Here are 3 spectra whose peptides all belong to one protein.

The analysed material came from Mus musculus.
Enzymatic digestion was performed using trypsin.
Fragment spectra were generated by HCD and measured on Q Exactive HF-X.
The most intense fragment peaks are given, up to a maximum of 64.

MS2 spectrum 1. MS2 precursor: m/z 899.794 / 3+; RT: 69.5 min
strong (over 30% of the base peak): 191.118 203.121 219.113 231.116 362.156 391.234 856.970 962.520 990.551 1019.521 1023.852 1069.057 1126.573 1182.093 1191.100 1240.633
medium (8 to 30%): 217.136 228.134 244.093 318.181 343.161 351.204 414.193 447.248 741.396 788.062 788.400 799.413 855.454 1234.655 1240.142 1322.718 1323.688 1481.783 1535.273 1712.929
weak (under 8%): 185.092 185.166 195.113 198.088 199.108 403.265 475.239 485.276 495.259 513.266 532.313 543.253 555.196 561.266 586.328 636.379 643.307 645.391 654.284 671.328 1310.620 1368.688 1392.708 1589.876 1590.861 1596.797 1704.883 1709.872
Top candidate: FAVQDVNDVLDLEWDRHLEQKK
Est. probability: 99%
Assigned peaks: 219.113 is b2; 1126.573 is y18^2+; 1182.093 is y19-17^2+; 1019.521 is y16^2+; 191.118 is a2; 1240.633 is y20^2+ 13C; 1069.057 is y17^2+; 343.161 is int. VQD; 1240.142 is y20^2+; 228.134 is int. VQ; 244.093 is int. QD; 855.454 is y13^2+; 741.396 is y11^2+; 318.181 is b3; 1481.783 is y11; 403.265 is y3; 532.313 is y4; 1596.797 is y12; 561.266 is b5; 543.253 is b5-18; 1709.872 is y13; 1368.688 is y10; 643.307 is b6-17; 645.391 is y5
Looks chimeric with: MVMIQDGPLPTGADKPLRITGDPFK, 3+, precursor 899.81. Ions: 231.116 is b2; 362.156 is b3; 391.234 is y3; 475.239 is b4; 1712.929 is y16

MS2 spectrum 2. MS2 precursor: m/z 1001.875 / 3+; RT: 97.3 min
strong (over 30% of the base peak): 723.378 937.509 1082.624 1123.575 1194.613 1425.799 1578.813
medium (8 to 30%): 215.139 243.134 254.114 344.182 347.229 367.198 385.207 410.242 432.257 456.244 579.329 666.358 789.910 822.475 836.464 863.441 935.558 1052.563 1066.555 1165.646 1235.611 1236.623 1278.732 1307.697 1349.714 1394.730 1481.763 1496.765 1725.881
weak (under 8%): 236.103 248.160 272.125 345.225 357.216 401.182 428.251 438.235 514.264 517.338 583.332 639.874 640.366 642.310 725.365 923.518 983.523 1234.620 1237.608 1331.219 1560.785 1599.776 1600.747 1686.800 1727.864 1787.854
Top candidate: LETPPSKLGELLFPSSLAGETLGSFSGLR
Est. probability: 99%
Assigned peaks: 1123.575 is y11; 723.378 is y7; 1194.613 is y12; 1578.813 is y16; 1425.799 is b13; 937.509 is y9; 836.464 is y8; 1278.732 is b12; 789.910 is y16^2+; 243.134 is b2; 1165.646 is b11; 215.139 is a2; 1066.555 is y10; 666.358 is y6; 254.114 is int. PSS-18; 1307.697 is y13; 1052.563 is b10; 863.441 is y17^2+; 344.182 is b3; 1481.763 is y15; 432.257 is y4; 456.244 is int. PSSLA; 1394.730 is y14; 579.329 is y5; 1725.881 is y17; 385.207 is int. PSSL; 410.242 is int. PPSK; 1349.714 is b27-18^2+; 583.332 is b11^2+; 272.125 is int. PSS; 639.874 is b12^2+; 923.518 is b9; 345.225 is y3; 428.251 is int. KLGE

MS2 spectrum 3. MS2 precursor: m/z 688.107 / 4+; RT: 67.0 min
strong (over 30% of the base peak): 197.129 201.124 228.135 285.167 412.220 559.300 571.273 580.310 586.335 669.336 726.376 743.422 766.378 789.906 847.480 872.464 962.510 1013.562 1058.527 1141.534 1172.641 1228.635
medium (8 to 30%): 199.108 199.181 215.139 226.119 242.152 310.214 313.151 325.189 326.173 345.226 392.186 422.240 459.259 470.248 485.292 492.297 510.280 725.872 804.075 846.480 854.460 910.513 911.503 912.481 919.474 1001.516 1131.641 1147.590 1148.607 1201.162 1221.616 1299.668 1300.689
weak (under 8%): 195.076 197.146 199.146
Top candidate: QRPQWKDSDPVLAGIGEEIAHFQK
Est. probability: 99%
Assigned peaks: 669.336 is b11^2+; 1058.527 is y9; 571.273 is b9^2+; 789.906 is b14^2+; 559.300 is y4; 726.376 is b12^2+ 13C; 1228.635 is y11; 197.129 is int. PV; 1141.534 is b9; 228.135 is int. GIG; 285.167 is b2; 872.464 is y7; 743.422 is y6; 242.152 is int. LAG; 725.872 is b12^2+; 226.119 is int. PQ; 422.240 is y3; 1299.668 is y12; 1001.516 is y8; 854.460 is y7-18; 510.280 is b4; 310.214 is int. PVL; 470.248 is b7^2+
Looks chimeric with: SPQVPAAQQMLNFPEKNKEKPIDLQNFGLR, 5+, precursor 688.37. Ions: 313.151 is b3; 345.226 is y3; 412.220 is b4; 492.297 is y4; 580.310 is b6; 847.480 is y7; 962.510 is y8; 1172.641 is y10

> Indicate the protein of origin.
Nuclear pore complex protein Nup214 (Nup214, Q80U93).